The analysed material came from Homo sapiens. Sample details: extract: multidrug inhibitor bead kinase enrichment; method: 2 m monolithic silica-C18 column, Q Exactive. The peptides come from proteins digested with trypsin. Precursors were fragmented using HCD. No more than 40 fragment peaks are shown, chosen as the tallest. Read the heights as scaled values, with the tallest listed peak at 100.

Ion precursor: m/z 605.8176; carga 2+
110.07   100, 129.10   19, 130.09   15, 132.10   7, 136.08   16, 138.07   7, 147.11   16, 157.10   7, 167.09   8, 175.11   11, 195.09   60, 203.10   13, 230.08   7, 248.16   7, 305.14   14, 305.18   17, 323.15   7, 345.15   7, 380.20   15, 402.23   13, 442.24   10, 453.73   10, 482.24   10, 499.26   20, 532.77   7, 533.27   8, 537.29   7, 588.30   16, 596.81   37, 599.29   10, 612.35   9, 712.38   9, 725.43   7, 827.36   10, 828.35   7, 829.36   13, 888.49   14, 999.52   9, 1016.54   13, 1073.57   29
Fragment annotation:
- 147.11: y1
- 248.16: y2
- 305.18: y3
- 442.24: y4
- 499.26: y5
- 612.35: y6
- 725.43: y7
- 888.49: y8
- 1073.57: y10
- 537.29: y10^2+
- 195.09: b2
- 323.15: b3
- 599.29: b5
- 712.38: b6
- 453.73: b8^2+
- 482.24: b9^2+
- 532.77: b10^2+
- 129.10: y1-H2O
- 130.09: y1-NH3
- 999.52: y9-NH3
- 305.14: b3-H2O
- 167.09: a2
- 596.81: prec-H2O^2+
- 110.07: imm. H
- 136.08: imm. Y
- 533.27: b10^2+ isotope
Interpretation: HGQYLIGHGTK - 99%
PTMs: none
Calculated mass: 1209.6255 Da
Mass error: -4.0 ppm
Species: Homo sapiens
Order not fixed by the main ion series: none